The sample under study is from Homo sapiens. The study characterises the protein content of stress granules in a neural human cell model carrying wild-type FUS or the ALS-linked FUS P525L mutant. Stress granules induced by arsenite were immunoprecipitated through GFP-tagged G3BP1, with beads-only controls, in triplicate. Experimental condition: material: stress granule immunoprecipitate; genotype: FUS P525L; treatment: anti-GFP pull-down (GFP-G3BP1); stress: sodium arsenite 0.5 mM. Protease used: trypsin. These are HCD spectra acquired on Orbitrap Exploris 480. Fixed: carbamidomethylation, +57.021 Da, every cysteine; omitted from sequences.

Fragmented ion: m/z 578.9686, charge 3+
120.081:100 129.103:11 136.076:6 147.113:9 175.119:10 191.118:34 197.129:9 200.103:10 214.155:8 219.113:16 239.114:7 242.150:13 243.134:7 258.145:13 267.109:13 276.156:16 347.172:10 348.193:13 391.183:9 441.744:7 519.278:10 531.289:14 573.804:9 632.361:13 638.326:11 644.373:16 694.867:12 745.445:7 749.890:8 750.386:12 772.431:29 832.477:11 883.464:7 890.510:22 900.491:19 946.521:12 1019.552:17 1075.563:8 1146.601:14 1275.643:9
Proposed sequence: FAQLEAENSILKDEK
How sure: 0.99
Modifications: none | Formula: C76H123N19O27 | Calculated monoisotopic mass: 1733.8836 Da | Mass error: +0.2 ppm | Protein's organism: Homo sapiens | Precursor neutral mass: 1733.884 Da
Ion assignments: 120.081 is imm(F) | 191.118 is a2 | 219.113 is b2 | 276.156 is y2 | 1146.601 is y10 | 258.145 is y2-H2O | 632.361 is y5 | 242.150 is int(QL) | 694.867 is y12²⁺ | 750.386 is y13-NH3²⁺ | 946.521 is y8 | 129.103 is y1-H2O | 638.326 is y11²⁺ | 832.477 is y7 | 347.172 is b3 | 200.103 is int(AQ) | 519.278 is y4 | 147.113 is y1 | 1275.643 is y11 | 391.183 is y3 | 573.804 is y10²⁺ | 1075.563 is y9 | 214.155 is int(QL-CO) | 749.890 is y13-H2O²⁺ | 243.134 is int(LE) | 745.445 is y6